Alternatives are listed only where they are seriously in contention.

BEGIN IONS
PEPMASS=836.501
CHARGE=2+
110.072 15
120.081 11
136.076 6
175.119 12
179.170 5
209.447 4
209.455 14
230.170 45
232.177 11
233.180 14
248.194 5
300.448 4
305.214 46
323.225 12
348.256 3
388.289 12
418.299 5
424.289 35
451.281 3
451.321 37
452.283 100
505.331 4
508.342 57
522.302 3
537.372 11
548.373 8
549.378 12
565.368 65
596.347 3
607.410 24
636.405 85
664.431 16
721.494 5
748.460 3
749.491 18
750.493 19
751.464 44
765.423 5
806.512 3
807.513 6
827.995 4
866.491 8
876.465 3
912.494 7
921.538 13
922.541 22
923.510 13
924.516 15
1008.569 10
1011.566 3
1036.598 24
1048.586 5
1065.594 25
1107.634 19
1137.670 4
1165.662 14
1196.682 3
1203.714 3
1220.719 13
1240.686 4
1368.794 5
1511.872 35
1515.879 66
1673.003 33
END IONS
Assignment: (tmtpro)-FLALGDSGVGK(tmtpro) (99%)
Mods: a TMTpro tag on the N-terminus and a TMTpro tag on K11; Bonds covered: 10 of 10; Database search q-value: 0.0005; Source protein: Ras-related protein Rab-27A (RAB27A, P51159); Residues: 12-22; Organism: Homo sapiens; Observed mass: 1670.987 Da
Fragment ions: 120.081 imm. F, 305.214 cleaved tag, 424.289 a1+, 451.321 y1+, 452.283 b1+, 508.342 y2+, 537.372 a2+, 565.368 b2+, 607.410 y3+, 636.405 b3+, 664.431 y4+, 721.494 a4+, 749.491 b4+, 751.464 y5+, 806.512 b5+, 827.995 prec-NH3++, 866.491 y6+, 921.538 b6+, 923.510 y7+, 924.516 y7+ isotope, 1008.569 b7+, 1036.598 y8+, 1065.594 b8+, 1107.634 y9+, 1220.719 y10+

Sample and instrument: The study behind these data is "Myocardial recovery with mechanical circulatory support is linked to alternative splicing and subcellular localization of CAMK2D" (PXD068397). organism=Homo sapiens. Enzyme: trypsin. Spectra from Q Exactive HF-X. Fragments with a clear isotope pattern were recalculated as singly charged ions.